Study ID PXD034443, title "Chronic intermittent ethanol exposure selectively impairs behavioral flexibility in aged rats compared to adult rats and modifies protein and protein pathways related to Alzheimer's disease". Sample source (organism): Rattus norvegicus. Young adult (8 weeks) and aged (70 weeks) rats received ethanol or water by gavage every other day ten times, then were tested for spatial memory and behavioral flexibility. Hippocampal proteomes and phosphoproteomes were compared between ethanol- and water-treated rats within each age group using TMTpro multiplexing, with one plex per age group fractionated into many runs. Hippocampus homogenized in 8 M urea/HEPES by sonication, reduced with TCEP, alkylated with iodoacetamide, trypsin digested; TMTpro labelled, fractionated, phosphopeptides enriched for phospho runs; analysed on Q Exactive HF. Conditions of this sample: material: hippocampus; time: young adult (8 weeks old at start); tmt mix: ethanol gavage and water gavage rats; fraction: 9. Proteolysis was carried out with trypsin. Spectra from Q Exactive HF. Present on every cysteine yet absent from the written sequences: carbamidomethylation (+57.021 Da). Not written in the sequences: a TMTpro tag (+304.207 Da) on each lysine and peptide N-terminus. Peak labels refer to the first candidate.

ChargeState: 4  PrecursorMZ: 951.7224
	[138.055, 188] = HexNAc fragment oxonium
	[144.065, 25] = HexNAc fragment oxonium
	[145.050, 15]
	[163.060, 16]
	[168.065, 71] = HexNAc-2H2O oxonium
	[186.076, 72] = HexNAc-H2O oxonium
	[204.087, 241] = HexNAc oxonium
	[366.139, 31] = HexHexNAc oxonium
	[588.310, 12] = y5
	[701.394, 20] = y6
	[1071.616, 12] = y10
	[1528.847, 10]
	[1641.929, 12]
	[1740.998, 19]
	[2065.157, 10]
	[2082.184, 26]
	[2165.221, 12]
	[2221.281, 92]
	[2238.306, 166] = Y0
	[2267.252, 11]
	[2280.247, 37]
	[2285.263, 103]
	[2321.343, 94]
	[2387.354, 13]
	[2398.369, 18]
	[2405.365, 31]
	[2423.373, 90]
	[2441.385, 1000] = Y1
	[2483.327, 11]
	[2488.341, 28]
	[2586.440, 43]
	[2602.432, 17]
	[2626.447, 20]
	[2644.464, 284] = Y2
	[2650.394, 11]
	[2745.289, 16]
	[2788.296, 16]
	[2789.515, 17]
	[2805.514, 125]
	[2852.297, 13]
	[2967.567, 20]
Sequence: GKANSTGTLVITNPTR, glycosylated (about 1566 Da of glycan, composition uncertain)
Confidence: highly likely